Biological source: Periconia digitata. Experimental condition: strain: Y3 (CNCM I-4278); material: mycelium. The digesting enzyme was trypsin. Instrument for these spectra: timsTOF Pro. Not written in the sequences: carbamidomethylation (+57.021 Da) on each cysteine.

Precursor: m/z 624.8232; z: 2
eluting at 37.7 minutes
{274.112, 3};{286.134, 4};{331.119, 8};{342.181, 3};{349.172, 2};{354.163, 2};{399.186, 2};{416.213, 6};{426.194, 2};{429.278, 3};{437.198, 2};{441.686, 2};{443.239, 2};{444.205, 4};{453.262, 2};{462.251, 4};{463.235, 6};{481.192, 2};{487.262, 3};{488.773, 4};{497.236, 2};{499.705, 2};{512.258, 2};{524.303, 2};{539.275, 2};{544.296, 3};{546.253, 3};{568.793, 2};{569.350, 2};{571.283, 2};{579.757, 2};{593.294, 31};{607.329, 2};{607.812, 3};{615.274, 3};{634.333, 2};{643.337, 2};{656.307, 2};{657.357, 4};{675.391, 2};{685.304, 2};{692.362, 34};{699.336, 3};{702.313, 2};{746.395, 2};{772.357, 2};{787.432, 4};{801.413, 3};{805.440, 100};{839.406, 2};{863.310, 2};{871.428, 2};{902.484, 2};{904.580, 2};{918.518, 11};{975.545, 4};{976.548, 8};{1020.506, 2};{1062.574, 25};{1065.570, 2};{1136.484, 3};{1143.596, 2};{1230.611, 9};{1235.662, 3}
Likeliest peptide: DASGILVMLSDK
Match confidence: 99%
PTMs: none; Formula: C53H93N13O19S; Precursor error: -9.0 ppm; Bond coverage: 8 of 11; Species: Periconia digitata; Observed mass: 1247.632 Da; Residues the ladder does not order: D1-A2, S10-K12
Ion assignments: y7 (805.440), y6 (692.362), y5 (593.294), y10 (1062.574), y8 (918.518), b4 (331.119), a5 (416.213), y9 (975.545), b5 (444.205), y4 (462.251), y7-H2O (787.432), b6-H2O (539.275), y3 (349.172), b5-H2O (426.194)